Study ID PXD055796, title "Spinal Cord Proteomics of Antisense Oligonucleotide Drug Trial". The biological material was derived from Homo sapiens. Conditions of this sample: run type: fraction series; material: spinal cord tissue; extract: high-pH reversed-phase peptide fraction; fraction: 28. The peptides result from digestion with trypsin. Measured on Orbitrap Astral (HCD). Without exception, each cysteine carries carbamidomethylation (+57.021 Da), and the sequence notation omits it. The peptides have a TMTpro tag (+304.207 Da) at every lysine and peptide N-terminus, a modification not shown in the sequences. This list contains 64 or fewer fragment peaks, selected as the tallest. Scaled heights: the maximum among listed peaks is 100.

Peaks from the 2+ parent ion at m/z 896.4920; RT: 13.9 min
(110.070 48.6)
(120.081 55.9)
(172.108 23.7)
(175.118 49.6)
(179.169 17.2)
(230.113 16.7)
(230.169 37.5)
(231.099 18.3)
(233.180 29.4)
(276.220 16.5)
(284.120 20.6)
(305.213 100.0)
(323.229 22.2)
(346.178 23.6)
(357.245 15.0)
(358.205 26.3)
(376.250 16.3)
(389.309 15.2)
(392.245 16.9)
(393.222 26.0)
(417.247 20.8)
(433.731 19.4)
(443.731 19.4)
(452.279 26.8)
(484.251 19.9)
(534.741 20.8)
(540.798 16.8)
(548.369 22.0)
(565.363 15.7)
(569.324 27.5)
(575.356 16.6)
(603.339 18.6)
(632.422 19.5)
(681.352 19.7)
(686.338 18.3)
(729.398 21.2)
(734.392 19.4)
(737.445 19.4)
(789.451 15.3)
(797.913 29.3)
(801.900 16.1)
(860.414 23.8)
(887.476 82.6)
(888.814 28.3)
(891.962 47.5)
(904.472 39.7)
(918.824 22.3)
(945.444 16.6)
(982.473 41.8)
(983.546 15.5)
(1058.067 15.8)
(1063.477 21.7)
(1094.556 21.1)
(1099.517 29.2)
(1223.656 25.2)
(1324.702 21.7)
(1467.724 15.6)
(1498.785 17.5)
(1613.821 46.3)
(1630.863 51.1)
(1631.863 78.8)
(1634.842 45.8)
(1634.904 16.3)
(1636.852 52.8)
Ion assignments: 305.213 is whole tag | 887.476 is p-H2O(2+) | 120.081 is immonium F | 175.118 is y1 | 569.324 is b2 | 358.205 is y3-NH3 | 1223.656 is y11 | 1324.702 is y12 | 603.339 is y11-H2O(2+) | 575.356 is y5 | 983.546 is b6
Peptide: YTVVESFSSLLSR (90%)
Calculated monoisotopic mass: 1790.9739 Da
Cleavages seen: 5 of 12
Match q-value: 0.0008
Protein: Tetratricopeptide repeat protein 39B (TTC39B, Q5VTQ0)
Order not shown by the fragments: V3-S6, F7-S8, S9-S12